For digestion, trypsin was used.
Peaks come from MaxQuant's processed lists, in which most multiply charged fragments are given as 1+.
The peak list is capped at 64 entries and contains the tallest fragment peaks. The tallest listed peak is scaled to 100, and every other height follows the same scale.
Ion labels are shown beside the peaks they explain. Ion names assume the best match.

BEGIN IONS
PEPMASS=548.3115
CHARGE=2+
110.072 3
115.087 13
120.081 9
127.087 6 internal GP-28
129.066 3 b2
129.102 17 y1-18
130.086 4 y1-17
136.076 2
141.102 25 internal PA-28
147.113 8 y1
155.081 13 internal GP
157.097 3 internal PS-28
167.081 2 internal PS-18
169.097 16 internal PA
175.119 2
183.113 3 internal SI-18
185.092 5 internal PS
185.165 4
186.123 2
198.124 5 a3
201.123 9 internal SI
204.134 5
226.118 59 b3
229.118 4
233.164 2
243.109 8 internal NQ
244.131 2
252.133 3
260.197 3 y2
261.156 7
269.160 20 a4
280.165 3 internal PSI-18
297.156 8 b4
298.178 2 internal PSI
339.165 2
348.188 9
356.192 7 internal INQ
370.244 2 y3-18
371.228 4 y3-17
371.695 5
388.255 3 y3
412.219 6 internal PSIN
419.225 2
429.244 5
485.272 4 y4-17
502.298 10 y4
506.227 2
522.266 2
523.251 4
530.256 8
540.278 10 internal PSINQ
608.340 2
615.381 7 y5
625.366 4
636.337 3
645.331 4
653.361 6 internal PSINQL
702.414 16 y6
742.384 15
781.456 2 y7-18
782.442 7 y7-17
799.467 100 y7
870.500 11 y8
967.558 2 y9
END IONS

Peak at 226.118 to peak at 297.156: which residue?
Peak-to-peak difference 71.038; matches alanine (A), residue mass 71.037.

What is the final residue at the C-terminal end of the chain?
Lysine (K)

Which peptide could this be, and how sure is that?
AGPAPSINQLK, probability 0.99

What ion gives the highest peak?
The annotation at m/z 799.467 is y7, which stands for the last 7 residues (PSINQLK), charge 1+.

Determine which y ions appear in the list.
y1, y2, y3, y4, y5, y6, y7, y8 and y9.

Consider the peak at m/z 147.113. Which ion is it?
m/z 147.113 represents y1, namely the last residue (K), charge 1+.